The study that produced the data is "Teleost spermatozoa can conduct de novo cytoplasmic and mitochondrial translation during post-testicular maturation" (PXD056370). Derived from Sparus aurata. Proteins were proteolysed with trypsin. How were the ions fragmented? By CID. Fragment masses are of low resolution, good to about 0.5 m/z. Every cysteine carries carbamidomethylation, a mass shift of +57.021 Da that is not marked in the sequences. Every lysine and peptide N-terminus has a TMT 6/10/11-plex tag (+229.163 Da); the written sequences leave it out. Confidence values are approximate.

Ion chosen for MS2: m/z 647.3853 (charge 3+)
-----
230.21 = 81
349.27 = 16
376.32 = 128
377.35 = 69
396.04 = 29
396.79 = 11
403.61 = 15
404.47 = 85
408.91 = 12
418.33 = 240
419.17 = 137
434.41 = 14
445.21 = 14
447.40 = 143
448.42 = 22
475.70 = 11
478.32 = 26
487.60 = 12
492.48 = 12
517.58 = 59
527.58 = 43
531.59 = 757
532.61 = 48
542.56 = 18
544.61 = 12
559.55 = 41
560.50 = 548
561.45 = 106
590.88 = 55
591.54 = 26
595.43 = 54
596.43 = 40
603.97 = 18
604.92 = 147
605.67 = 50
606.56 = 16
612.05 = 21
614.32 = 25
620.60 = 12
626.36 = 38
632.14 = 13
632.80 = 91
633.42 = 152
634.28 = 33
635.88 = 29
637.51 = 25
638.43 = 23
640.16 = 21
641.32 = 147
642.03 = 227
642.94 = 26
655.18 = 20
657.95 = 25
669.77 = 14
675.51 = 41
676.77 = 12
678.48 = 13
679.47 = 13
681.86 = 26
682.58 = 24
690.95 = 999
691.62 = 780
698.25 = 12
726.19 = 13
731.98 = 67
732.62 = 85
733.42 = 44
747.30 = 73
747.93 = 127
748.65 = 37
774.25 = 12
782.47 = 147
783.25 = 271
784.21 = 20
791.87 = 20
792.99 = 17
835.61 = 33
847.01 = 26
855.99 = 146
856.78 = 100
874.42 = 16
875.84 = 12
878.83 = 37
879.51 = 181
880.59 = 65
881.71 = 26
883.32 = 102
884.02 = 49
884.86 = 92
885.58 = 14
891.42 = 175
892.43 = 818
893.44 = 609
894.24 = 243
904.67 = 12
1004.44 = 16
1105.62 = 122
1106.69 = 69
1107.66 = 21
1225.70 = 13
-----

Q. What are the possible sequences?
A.
1. FTKPEFGDLAK (secure)

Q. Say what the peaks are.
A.
376.32	y1
418.33	b3++
447.40	y2
448.42	y2 13C
478.32	b2
531.59	b5++
560.50	y3
561.45	y3 13C
604.92	b6++
633.42	b7++
675.51	y4
690.95	b8++
731.98	y9++
782.47	y10++
783.25	b10++
835.61	b3
879.51	y6
880.59	y6 13C
1105.62	y8
1106.69	y8 13C

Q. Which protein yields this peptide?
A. PRA1 family protein (ARL6IP5, A0A671UBX2), residues 93 to 103.